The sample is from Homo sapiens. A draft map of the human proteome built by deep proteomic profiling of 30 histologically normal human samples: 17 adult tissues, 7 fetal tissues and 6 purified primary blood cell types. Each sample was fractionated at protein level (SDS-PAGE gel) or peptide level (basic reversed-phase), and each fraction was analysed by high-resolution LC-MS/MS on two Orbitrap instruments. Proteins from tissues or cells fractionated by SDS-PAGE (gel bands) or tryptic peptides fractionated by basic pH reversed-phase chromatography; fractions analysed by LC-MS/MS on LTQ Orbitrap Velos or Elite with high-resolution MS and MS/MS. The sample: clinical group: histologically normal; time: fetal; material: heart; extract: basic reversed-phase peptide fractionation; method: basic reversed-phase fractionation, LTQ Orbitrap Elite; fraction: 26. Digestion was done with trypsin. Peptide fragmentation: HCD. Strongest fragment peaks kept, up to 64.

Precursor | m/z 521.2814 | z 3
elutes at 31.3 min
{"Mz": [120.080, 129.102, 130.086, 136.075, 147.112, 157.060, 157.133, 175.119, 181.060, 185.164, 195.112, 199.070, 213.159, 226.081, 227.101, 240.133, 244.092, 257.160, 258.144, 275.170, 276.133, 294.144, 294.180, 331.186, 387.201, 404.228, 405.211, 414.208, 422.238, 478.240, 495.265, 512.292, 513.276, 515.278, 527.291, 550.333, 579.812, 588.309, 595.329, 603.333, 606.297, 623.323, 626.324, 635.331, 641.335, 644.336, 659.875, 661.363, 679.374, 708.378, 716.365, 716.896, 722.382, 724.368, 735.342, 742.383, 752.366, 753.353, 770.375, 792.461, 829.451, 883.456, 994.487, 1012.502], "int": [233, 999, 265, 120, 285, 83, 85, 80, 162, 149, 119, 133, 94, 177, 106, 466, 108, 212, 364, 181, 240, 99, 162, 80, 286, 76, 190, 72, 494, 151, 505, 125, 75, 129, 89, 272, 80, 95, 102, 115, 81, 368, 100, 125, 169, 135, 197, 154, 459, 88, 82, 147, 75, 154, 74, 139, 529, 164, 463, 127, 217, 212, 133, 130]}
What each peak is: 120.080 immonium F, 129.102 y1-H2O, 130.086 y1-NH3, 147.112 y1, 226.081 b2-H2O, 244.092 b2, 257.160 y2-H2O, 258.144 y2-NH3, 275.170 y2, 276.133 FQ internal, 331.186 y5-H2O^2+, 404.228 y3-H2O, 405.211 y3-NH3, 414.208 RQE internal, 422.238 y3, 495.265 b4-H2O, 512.292 NLRQ internal, 513.276 b4, 515.278 precursor-H2O^3+, 527.291 LRQE internal, 550.333 y4, 603.333 y9^2+, 623.323 b5-H2O, 635.331 b10-H2O^2+, 641.335 b5, 644.336 b10^2+, 659.875 y10^2+, 661.363 y5-H2O, 679.374 y5, 716.896 y11^2+, 742.383 a6, 752.366 b6-H2O, 753.353 b6-NH3, 770.375 b6, 792.461 y6, 883.456 b7, 994.487 b8-H2O, 1012.502 b8
Peptide: ENLRQEIEKFQK (prob. 0.99)
Modified residues: none
Formula: C68H112N20O22
Explained intensity: 72%
Bond coverage: 11 of 11
From protein: Desmoplakin (DSP, P15924)
Neutral mass: 1560.822 Da